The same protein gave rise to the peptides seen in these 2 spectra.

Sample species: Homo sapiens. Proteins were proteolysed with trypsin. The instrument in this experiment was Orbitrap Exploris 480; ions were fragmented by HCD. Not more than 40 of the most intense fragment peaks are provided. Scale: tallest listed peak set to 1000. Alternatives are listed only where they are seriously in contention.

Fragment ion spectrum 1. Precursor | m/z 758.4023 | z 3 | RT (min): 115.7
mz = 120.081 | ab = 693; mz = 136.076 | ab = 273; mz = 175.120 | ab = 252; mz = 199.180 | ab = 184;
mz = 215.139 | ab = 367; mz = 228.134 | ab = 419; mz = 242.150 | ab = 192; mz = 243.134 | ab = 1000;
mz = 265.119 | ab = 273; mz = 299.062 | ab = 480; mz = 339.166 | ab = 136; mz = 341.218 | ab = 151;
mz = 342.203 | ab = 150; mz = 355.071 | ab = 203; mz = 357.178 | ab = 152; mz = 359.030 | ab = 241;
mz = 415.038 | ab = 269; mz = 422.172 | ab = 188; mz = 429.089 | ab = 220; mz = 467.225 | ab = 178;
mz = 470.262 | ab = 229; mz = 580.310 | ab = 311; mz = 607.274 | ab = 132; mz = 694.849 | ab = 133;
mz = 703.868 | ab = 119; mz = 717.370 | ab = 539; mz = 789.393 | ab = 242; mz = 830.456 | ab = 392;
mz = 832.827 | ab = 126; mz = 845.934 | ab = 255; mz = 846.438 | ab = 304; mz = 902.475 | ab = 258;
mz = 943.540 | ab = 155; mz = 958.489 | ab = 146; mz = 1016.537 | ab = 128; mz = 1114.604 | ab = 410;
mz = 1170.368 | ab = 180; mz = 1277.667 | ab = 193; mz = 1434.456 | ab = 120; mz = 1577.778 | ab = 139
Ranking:
1) IEVQILGDQYGNILHLYER (prob. 0.99)
Assignments:
- imm(Y), 136.076
- y1, 175.120
- a2, 215.139
- internal VQ, 228.134
- internal QI, 242.150
- b2, 243.134
- internal EVQ-H2O, 339.166
- internal VQI, 341.218
- b3, 342.203
- internal EVQ, 357.178
- y3, 467.225
- b4, 470.262
- y4, 580.310
- y11-NH3 2+, 694.849
- y5, 717.370
- y13 2+, 789.393
- y6, 830.456
- y14 2+, 845.934
- y14 2+ M+1, 846.438
- y15 2+, 902.475
- y7, 943.540
- y9, 1114.604
- y10, 1277.667
- y13, 1577.778

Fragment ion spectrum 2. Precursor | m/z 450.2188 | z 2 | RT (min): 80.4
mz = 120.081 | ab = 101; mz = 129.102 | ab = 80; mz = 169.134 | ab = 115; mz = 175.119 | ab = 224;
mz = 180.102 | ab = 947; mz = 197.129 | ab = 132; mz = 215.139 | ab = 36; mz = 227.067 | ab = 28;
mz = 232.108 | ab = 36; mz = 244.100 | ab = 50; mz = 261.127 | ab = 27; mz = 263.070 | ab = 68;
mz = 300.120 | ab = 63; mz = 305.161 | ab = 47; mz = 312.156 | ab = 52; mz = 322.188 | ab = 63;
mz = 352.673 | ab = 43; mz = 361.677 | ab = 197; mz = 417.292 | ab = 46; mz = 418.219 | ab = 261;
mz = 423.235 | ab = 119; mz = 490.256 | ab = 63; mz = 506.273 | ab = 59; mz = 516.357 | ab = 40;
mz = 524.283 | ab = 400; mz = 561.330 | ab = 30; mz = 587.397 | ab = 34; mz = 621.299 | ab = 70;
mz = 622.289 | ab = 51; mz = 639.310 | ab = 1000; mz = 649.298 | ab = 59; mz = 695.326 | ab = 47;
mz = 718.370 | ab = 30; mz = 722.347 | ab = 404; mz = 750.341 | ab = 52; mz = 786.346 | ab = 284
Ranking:
1) LM[Oxidation]DTTFR (prob. 0.99)
Assignments:
- imm(F), 120.081
- y1, 175.119
- b2-CH4SO, 197.129
- b2, 261.127
- internal M[Oxidation]D, 263.070
- y2-NH3, 305.161
- b3-CH4SO, 312.156
- y2, 322.188
- precursor-CH4SO 2+, 418.219
- y3, 423.235
- y4-H2O, 506.273
- y4, 524.283
- y5-H2O, 621.299
- y5-NH3, 622.289
- y5, 639.310
- y6-CH4SO, 722.347
- y6, 786.346

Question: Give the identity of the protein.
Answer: Pyruvate carboxylase, mitochondrial (PC, P11498).

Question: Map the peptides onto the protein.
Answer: IEVQILGDQYGNILHLYER (245-263), LMDTTFR (565-571).

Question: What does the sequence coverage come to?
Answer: A total of 26 of 1178 residues (2%).